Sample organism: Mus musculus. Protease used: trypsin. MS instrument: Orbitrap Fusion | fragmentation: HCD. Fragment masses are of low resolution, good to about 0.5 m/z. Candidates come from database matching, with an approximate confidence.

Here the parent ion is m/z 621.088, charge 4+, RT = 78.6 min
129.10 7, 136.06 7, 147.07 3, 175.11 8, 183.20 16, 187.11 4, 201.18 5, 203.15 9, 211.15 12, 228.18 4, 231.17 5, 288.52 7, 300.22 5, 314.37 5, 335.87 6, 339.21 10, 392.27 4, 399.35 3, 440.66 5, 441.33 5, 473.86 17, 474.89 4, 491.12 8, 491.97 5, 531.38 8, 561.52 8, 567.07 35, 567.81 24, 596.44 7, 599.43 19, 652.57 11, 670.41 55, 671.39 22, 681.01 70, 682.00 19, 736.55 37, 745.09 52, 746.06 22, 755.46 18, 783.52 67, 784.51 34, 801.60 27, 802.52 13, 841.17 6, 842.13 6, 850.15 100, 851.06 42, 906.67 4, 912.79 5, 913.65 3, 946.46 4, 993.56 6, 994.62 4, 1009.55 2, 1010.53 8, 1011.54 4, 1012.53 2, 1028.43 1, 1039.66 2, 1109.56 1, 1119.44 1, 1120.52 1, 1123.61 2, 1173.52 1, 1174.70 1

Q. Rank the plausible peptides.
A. RLETVALPLQGLEDLAADRMNR - secure

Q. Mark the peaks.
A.
| m/z | ion |
|---|---|
| 129.10 | a1 |
| 175.11 | y1 |
| 300.22 | b5^2 |
| 335.87 | b6^2 |
| 392.27 | b7^2 |
| 399.35 | b3 |
| 473.86 | y8^2 |
| 531.38 | y9^2 |
| 561.52 | b10^2 |
| 567.07 | y15^3 |
| 599.43 | b5 |
| 652.57 | y11^2 |
| 670.41 | b6 |
| 671.39 | b6+i |
| 681.01 | y12^2 |
| 745.09 | y13^2 |
| 755.46 | a7 |
| 783.52 | b7 |
| 784.51 | b7+i |
| 801.60 | y14^2 |
| 850.15 | y15^2 |
| 906.67 | y16^2 |
| 946.46 | y8 |
| 993.56 | b9 |
| 994.62 | b9+i |